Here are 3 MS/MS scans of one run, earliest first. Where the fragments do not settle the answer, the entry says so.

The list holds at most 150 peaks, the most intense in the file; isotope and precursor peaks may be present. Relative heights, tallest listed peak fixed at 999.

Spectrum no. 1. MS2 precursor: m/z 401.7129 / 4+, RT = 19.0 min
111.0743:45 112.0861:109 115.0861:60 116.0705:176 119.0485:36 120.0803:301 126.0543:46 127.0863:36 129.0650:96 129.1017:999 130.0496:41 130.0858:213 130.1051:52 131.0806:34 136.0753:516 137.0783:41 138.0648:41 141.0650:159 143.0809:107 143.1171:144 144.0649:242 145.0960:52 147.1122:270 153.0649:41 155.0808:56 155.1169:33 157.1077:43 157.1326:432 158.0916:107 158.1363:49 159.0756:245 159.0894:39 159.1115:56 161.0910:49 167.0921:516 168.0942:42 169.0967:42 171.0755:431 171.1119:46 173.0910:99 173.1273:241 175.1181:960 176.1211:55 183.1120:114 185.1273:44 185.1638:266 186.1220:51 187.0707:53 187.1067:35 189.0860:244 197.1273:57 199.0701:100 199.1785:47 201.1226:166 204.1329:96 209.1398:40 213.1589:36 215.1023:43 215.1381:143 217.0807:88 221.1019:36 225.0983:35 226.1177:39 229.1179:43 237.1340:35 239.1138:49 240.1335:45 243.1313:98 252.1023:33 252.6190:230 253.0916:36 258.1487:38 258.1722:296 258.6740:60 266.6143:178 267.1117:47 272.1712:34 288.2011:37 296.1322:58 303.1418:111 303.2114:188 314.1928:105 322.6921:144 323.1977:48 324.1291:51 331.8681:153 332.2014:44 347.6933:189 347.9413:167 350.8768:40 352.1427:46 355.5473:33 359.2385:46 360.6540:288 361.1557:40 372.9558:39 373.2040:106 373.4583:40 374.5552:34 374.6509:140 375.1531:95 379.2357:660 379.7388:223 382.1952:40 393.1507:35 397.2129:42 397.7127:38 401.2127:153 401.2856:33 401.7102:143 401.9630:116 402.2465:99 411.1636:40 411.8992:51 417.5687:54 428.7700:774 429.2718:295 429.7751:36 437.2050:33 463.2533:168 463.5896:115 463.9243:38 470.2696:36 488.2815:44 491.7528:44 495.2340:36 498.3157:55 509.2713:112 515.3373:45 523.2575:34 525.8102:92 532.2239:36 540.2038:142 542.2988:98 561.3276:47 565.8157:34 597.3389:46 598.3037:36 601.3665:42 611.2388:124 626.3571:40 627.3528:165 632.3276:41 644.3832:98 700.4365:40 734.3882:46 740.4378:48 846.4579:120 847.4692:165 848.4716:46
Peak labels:
112.0861	imm R-NH3
157.1077	y1-H2O
158.0916	y1-NH3
175.1181	y1
176.1211	y1 isotope
189.0860	a2
199.0701	b2-H2O
217.0807	b2
258.1722	y4++
258.6740	y4++ isotope
314.1928	y2-NH3
322.6921	y5++
331.8681	y8+++
332.2014	y8+++ isotope
347.6933	y11++++
347.9413	y11++++ isotope
355.5473	y9+++
372.9558	y12++++
374.6509	b6++
375.1531	b6++ isotope
379.2357	y6++
379.7388	y6++ isotope
393.1507	b3-H2O
397.2129	precursor-H2O++++
401.7102	precursor++++
401.9630	precursor++++ isotope
411.1636	b3
428.7700	y7++
429.2718	y7++ isotope
429.7751	y7++ 2nd isotope
463.2533	y11+++
463.5896	y11+++ isotope
463.9243	y11+++ 2nd isotope
470.2696	internal-EAIR
498.3157	y4-NH3
515.3373	y4
532.2239	internal-H(+57.02)EAH
540.2038	b4
597.3389	y10++
611.2388	b5
627.3528	y5-NH3
644.3832	y5
740.4378	y6-NH3
Possible sequences:
#1 DTH(+57.02)EAHVIEAIRR [45%]
#2 (+57.02)-DTHEAHVIEAIRR [20%]

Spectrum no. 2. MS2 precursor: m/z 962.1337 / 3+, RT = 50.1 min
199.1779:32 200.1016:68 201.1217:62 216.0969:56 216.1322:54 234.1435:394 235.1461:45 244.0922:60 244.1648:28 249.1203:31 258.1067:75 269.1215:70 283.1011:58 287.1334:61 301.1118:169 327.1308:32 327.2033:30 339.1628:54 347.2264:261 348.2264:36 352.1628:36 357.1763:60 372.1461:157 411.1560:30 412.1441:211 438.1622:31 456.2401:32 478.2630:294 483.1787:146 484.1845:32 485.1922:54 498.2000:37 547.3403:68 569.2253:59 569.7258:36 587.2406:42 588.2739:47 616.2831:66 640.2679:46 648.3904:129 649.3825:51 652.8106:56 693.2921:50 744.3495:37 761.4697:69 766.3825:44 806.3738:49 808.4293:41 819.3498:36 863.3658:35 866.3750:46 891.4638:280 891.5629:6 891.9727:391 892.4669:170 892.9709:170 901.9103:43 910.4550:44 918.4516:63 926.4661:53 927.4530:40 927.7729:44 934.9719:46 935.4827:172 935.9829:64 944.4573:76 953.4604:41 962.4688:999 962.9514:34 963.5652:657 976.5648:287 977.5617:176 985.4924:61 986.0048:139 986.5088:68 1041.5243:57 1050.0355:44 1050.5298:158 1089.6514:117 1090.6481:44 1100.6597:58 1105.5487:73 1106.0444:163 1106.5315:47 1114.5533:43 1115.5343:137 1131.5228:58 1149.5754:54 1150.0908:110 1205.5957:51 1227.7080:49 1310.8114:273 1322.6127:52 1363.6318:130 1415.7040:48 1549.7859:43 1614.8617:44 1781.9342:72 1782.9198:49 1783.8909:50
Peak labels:
200.1016	internal-QA
201.1217	internal-IS
216.0969	internal-SQ
216.1322	y2-H2O
234.1435	y2
235.1461	y2 isotope
258.1067	internal-QE
269.1215	b3-H2O
287.1334	b3
347.2264	y3
348.2264	y3 isotope
357.1763	internal-TSPA
547.3403	y5
569.2253	b6-NH3
640.2679	b7-NH3
648.3904	y6
649.3825	y12++
761.4697	y7
891.9727	y17++
892.4669	y17++ isotope
892.9709	y17++ 2nd isotope
926.4661	y18-H2O++
935.4827	y18++
935.9829	y18++ isotope
976.5648	y9
977.5617	y9 isotope
986.0048	y19++
986.5088	y19++ isotope
1041.5243	y20-H2O++
1050.5298	y20++
1089.6514	y10
1090.6481	y10 isotope
1105.5487	y21-H2O++
1106.0444	y21-NH3++
1114.5533	y21++
1150.0908	y22++
1205.5957	y23-NH3++
1614.8617	y15
Possible sequences:
#1 ASQNGQAQETSPASN(+0.98)DAHISQLTSIISK [55%]
#2 ASQN(+0.98)GQAQETSPASNDAHISQLTSIISK [20%]

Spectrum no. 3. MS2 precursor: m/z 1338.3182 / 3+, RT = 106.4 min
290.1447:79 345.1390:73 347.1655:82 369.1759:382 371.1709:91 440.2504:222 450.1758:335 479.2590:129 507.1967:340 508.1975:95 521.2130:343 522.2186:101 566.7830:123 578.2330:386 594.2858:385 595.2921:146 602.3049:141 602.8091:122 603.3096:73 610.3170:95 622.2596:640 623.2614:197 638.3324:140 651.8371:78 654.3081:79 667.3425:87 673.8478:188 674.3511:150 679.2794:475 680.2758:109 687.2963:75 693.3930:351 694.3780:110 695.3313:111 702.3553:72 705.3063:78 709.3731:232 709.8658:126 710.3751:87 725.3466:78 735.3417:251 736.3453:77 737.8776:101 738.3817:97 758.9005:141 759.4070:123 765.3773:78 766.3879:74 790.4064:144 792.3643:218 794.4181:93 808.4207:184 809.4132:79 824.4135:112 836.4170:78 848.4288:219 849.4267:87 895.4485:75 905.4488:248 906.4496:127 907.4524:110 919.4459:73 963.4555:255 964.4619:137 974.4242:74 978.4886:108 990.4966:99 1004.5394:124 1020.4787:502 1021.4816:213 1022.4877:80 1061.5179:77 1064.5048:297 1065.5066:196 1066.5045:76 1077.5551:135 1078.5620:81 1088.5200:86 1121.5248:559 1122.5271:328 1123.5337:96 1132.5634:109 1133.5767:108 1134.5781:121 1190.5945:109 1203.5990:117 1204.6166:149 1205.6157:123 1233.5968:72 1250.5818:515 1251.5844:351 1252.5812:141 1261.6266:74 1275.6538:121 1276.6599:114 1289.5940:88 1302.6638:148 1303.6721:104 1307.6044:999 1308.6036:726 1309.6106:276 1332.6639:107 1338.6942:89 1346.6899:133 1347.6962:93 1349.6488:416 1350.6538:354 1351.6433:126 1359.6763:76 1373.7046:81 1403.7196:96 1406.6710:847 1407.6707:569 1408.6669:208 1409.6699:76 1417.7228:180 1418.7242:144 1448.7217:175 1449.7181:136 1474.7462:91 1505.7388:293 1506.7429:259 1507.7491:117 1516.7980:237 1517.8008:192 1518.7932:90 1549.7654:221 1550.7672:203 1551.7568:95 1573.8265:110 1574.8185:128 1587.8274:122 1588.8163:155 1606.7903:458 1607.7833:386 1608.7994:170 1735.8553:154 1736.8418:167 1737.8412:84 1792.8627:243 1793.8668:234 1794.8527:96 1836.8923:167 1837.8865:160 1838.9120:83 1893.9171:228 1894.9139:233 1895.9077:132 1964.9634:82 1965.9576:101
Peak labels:
290.1447	y2
345.1390	internal-AGES
369.1759	internal-PGVD
440.2504	b4
450.1758	y3
479.2590	internal-PQPGV
521.2130	y4
522.2186	y4 isotope
594.2858	internal-PQPGVD
595.2921	internal-PQPGVD isotope
622.2596	y5
623.2614	y5 isotope
654.3081	y10++
693.3930	b7
695.3313	y11-NH3++
735.3417	y6
736.3453	y6 isotope
790.4064	b8-H2O
808.4207	b8
848.4288	y7
849.4267	y7 isotope
1004.5394	b10
1020.4787	y8
1021.4816	y8 isotope
1022.4877	y8 2nd isotope
1121.5248	y9
1122.5271	y9 isotope
1123.5337	y9 2nd isotope
1204.6166	b12
1205.6157	b12 isotope
1275.6538	b13
1276.6599	b13 isotope
1289.5940	y10-H2O
1307.6044	y10
1308.6036	y10 isotope
1309.6106	y10 2nd isotope
1346.6899	b14
1347.6962	b14 isotope
1406.6710	y11
1407.6707	y11 isotope
1408.6669	y11 2nd isotope
1409.6699	y11 3rd isotope
1417.7228	b15
1418.7242	b15 isotope
1505.7388	y12
1506.7429	y12 isotope
1507.7491	y12 2nd isotope
1516.7980	b16
1517.8008	b16 isotope
1518.7932	b16 2nd isotope
1587.8274	b17
1606.7903	y13
1607.7833	y13 isotope
1608.7994	y13 2nd isotope
1792.8627	y14
1793.8668	y14 isotope
1893.9171	y15
1894.9139	y15 isotope
1895.9077	y15 2nd isotope
1964.9634	y16
1965.9576	y16 isotope
Possible sequences:
#1 ITPQPGVDPVEAAAAVAGESSTATWTVVWTD(+57.02)LLTAC(+57.02)DR [20%]
#2 ITPQPGVDPVEAAAAVAGESSTATWTVVWTDLLTAC(+57.02)D(+57.02)R [20%]

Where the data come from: The sample analysed here came from Phaeodactylum tricornutum. Recorded for this sample: material: cells. Cleavage enzyme: trypsin. Instrument used: Q Exactive Plus.